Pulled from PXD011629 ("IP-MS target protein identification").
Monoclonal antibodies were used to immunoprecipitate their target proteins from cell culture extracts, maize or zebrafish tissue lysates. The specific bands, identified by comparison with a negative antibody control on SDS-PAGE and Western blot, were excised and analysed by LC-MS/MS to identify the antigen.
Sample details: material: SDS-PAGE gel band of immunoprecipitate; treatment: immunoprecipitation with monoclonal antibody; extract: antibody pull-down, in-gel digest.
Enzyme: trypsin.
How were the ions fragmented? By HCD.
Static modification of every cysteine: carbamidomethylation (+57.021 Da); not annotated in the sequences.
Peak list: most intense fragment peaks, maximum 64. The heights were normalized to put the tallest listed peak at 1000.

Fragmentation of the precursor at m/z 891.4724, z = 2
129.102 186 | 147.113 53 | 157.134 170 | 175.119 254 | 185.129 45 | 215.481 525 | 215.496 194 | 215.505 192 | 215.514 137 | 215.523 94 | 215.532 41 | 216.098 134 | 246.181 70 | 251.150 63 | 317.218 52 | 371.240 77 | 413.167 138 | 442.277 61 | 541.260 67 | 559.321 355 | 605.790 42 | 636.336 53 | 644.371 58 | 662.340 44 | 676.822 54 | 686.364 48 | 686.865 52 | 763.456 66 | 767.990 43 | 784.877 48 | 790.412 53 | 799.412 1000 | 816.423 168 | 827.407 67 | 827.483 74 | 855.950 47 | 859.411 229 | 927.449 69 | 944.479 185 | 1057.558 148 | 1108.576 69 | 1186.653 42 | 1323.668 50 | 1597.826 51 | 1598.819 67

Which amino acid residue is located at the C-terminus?
Residue: lysine (K).

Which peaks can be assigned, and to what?
147.113 (y1), 246.181 (y2), 317.218 (y3), 644.371 (y7), 816.423 (y9), 944.479 (y10), 1057.558 (y11), 686.364 (y14^2), 1597.826 (y16), 799.412 (y16^2), 855.950 (y17^2), 185.129 (b2), 129.102 (y1-H2O), 927.449 (y10-NH3), 790.412 (y16-H2O^2), 157.134 (a2), 413.167 (internal-PEGE), 541.260 (internal-PEGEK), 686.865 (y14^2+i), 1598.819 (y16+i)

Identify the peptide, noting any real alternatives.
AIPEGEKIQGDGAQAAVK, near certain

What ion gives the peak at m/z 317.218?
The ion y3 gives the peak at m/z 317.218; it corresponds to the last 3 residues (AVK), charge 1+.

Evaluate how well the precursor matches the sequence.
The calculated value is m/z 891.4732, and the resulting error is -0.9 ppm.

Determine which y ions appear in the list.
y1, y2, y3, y7, y9, y10, y11, y14, y16 and y17.

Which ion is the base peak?
m/z 799.412 = y16^2; the last 16 residues (PEGEKIQGDGAQAAVK), charge 2+.